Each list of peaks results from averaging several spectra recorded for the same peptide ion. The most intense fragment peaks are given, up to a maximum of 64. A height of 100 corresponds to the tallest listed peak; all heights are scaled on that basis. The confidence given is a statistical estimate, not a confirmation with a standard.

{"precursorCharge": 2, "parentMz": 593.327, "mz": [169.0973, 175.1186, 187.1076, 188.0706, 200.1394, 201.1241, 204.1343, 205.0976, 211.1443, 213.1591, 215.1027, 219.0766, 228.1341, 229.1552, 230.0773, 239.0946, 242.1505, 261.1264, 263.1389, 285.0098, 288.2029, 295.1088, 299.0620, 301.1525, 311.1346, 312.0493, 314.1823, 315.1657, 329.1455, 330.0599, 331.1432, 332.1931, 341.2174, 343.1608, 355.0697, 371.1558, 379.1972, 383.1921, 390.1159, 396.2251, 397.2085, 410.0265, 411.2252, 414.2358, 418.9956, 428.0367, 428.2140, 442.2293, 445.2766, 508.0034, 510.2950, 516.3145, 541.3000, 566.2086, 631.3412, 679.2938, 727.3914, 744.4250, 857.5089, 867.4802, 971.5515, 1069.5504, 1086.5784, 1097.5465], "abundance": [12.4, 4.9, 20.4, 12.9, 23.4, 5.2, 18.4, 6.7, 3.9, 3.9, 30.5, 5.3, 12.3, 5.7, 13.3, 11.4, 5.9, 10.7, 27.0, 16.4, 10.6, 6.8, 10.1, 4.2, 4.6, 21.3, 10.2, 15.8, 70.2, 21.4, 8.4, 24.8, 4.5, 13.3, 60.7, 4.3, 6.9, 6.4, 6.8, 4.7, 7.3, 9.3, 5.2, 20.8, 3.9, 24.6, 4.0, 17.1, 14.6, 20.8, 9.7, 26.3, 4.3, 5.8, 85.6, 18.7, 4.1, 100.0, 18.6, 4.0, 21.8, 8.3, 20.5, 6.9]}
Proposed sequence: VDNLIDALQGK
ID confidence: almost certain
Mods: none
Formula: C51H88N14O18
Theoretical neutral mass: 1184.6401 Da
Species: Escherichia coli
Assignments:
- 187.1076: a2
- 200.1394: NL-CO internal
- 204.1343: y2
- 215.1027: b2
- 228.1341: NL internal
- 230.0773: DN internal
- 242.1505: LQ internal
- 301.1525: a3
- 311.1346: b3-H2O
- 314.1823: y3-H2O
- 315.1657: y3-NH3
- 329.1455: b3
- 332.1931: y3
- 341.2174: NLI internal
- 343.1608: DNL internal
- 414.2358: a4
- 428.2140: DALQ internal
- 442.2293: b4
- 445.2766: y4
- 516.3145: y5
- 631.3412: y6
- 727.3914: y7-NH3
- 744.4250: y7
- 857.5089: y8
- 971.5515: y9
- 1069.5504: y10-NH3
- 1086.5784: y10

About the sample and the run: Sampled organism(s): Escherichia coli. Fragmentation was carried out by HCD.